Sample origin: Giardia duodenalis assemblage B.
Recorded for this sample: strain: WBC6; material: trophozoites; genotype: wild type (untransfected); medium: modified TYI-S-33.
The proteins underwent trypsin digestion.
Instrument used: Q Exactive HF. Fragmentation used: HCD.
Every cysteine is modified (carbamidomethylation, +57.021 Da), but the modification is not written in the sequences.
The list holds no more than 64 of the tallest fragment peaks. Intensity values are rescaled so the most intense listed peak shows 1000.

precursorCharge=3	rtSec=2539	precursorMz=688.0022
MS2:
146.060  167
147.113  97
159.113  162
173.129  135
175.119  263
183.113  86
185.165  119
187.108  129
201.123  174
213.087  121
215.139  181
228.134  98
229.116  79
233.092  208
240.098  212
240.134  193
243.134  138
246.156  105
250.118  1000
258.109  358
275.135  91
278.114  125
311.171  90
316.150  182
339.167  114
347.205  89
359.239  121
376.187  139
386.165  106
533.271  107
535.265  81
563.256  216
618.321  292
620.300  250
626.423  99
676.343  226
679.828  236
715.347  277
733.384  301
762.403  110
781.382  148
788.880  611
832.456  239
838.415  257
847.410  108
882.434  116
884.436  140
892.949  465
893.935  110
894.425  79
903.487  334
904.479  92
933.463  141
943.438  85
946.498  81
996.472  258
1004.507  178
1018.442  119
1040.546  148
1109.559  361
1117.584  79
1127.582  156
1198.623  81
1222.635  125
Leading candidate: NYPDVNHIINTYGSDALR
Chance of being right: 0.99
Lower-ranked matches: -
Mods: none; Theoretical neutral mass: 2060.9916 Da; Precursor mass error: -3.3 ppm; Matched intensity: 33%; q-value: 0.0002; Protein match: isoleucine--tRNA ligase (QR46_0460, A0A132NZH8); Species: Giardia duodenalis; Stretches of unproven order: N1-Y2, P3-H7, G13-D15, A16-L17
Ions assigned:
  175.119 y1
  250.118 a2
  278.114 b2
  359.239 y3
  563.256 internal PDVNH
  618.321 y6
  676.343 internal PDVNHI
  781.382 y7
  882.434 y8
  884.436 y16-NH3(2+)
  892.949 y16(2+)
  996.472 y9
  1109.559 y10
  1222.635 y11
Apparently also in the isolation window: GAEQVFACASHAVLSGEATR (3+, m/z 687.67): b3 258.109, y3 347.205, b4 386.165, y5 533.271, y6 620.300, y7 733.384, y8 832.456, y9 903.487, y10 1040.546, y11 1127.582, y12 1198.623